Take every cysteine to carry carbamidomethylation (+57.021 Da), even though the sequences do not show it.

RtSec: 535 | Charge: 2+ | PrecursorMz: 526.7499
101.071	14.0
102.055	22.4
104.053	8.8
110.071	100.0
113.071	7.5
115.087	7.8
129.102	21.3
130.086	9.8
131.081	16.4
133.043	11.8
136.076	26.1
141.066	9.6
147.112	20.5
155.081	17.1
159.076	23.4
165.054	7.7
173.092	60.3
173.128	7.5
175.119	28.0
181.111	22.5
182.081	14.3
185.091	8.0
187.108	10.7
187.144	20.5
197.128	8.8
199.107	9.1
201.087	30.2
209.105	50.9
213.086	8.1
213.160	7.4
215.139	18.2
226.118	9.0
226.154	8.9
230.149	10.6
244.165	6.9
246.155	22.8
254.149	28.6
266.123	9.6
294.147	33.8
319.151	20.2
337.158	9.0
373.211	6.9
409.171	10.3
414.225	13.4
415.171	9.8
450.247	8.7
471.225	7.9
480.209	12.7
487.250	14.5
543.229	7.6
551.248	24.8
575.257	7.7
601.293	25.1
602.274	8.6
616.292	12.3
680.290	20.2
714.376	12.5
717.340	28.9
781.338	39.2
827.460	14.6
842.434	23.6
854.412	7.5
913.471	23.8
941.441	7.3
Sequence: GTITEAADM(ox)K
How sure: 0.99
Also possible: none in contention
Modifications: oxidation on M9
Formula: C42H73N11O18S
Calculated mass: 1051.4856 Da
Precursor error: -0.3 ppm
Share of listed intensity explained: 34%
Backbone bonds with an ion: 8 of 9
Neutral mass: 1051.485 Da
Residues the ladder does not order: G1-T2
Annotated peaks: 147.112 -> y1 | 294.147 -> y2 | 409.171 -> y3 | 480.209 -> y4 | 551.248 -> y5 | 680.290 -> y6 | 781.338 -> y7 | 159.076 -> b2 | 373.211 -> b4 | 129.102 -> y1-H2O | 130.086 -> y1-NH3 | 230.149 -> y2-CH4SO | 487.250 -> y5-CH4SO | 616.292 -> y6-CH4SO | 717.340 -> y7-CH4SO | 141.066 -> b2-H2O | 254.149 -> b3-H2O | 131.081 -> a2 | 244.165 -> a3 | 102.055 -> immonium E | 104.053 -> immonium M
Probable co-eluting peptide: HAQLPEEAR, 2+, precursor 525.77. Ions: 175.119 -> y1 | 209.105 -> b2 | 246.155 -> y2 | 450.247 -> b4 | 601.293 -> y5 | 714.376 -> y6 | 842.434 -> y7 | 913.471 -> y8

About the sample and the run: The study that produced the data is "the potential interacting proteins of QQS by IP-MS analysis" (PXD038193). Biological source: Arabidopsis thaliana. Digestion of the proteins employed trypsin. Acquisition: HCD on LTQ.